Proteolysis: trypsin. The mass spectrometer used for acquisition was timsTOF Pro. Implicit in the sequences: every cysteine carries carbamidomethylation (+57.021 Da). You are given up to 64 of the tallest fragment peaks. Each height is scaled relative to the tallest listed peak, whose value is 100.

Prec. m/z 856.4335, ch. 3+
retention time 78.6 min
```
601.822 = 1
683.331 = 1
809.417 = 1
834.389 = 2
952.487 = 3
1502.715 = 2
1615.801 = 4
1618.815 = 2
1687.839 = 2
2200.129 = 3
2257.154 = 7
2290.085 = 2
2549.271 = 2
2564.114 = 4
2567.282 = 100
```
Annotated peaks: 952.49 y9 | 601.82 y11(2+) +HL | 2200.13 y20 | 2257.15 y21 +G | 683.33 b12(2+) | 1502.72 b13 +H | 1615.80 b14 +L | 2290.09 b21-H2O | 2567.28 parent
Peptide: FYGPHGDLLHLDHLAAFCGVSIK
Estimated confidence: weak, 60%
Alternative assignments: another sequence or form [weak, 40%]
Observed mass: 2566.279 Da